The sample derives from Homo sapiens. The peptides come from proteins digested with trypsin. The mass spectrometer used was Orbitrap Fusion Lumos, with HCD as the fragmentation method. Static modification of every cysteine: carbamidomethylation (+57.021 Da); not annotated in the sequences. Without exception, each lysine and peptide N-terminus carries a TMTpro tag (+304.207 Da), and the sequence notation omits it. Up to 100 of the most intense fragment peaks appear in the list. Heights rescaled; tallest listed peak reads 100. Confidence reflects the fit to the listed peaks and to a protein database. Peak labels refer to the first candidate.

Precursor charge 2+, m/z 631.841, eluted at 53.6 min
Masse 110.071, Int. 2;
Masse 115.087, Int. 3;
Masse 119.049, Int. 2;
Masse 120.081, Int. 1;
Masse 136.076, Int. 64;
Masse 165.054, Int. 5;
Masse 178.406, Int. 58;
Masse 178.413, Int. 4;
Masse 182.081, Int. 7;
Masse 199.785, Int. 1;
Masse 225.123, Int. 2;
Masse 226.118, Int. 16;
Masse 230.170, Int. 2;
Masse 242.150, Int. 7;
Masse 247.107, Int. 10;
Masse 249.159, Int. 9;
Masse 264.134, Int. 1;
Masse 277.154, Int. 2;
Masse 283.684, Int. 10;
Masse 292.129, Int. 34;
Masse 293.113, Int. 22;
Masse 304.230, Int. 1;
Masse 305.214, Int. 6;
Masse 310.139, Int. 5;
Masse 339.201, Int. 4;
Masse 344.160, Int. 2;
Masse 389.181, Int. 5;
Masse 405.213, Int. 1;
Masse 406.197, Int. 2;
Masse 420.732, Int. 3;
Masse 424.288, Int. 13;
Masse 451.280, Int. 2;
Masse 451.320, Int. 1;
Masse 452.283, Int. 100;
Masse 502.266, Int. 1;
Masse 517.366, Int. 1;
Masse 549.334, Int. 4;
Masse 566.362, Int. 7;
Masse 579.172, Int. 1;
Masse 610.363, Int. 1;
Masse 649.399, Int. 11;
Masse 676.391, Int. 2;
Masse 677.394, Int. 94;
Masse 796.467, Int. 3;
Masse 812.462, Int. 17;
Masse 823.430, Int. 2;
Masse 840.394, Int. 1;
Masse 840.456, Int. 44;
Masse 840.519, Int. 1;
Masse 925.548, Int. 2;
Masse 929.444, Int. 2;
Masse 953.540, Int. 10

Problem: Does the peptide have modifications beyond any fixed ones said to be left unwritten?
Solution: No modification to report.

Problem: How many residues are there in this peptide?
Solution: Its length is 7 residues.

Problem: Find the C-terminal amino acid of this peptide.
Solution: Tyrosine, symbol Y.

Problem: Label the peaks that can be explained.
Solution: 182.081 is y1 +Y, 310.139 is y2 +Q, 452.283 is b1 +F, 549.334 is b2 +P, 677.394 is b3 +Q, 840.456 is b4 +Y, 953.540 is b5 +L, 292.129 is y2-H2O, 293.113 is y2-NH3, 405.213 is y3-H2O, 406.197 is y3-NH3, 823.430 is b4-NH3, 424.288 is a1, 649.399 is a3, 812.462 is a4, 925.548 is a5, 226.118 is internal-PQ, 242.150 is internal-LQ, 249.159 is internal-YL-CO, 277.154 is internal-YL, 389.181 is internal-PQY, 502.266 is internal-PQYL, 120.081 is imm F, 136.076 is imm Y, 305.214 is whole tag

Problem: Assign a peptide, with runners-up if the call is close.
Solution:
- FPQYLQY [99%]